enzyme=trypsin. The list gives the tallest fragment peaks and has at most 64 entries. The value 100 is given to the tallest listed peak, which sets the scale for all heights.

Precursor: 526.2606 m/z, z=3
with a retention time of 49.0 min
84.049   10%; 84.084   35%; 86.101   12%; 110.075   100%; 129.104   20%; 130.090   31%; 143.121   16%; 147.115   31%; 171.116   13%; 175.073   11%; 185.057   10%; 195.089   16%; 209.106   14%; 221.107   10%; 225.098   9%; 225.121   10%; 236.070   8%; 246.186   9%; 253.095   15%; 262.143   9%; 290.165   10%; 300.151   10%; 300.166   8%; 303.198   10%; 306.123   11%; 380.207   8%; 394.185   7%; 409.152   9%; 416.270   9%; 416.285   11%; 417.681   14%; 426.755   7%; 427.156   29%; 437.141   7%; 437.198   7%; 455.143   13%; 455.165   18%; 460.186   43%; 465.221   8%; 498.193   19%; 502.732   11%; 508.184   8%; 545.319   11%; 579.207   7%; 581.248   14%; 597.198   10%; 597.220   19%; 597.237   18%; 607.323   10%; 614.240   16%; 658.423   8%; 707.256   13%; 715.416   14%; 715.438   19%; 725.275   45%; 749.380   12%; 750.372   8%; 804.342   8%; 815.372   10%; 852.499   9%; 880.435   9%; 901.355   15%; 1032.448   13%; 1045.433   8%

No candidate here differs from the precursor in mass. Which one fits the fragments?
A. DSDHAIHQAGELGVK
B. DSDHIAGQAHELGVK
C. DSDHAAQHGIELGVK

C

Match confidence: 0.99
Peak identities:
147.115 y1
303.198 y3
416.285 y4
545.319 y5
658.423 y6
715.438 y7
852.499 y8
426.755 y8^2
597.220 b6
725.275 b7
460.186 b9^2
1032.448 b10
581.248 b11^2
185.057 b2-18
437.141 b4-18
508.184 b5-18
579.207 b6-18
901.355 b9-18
175.073 a2
394.185 int. AQHG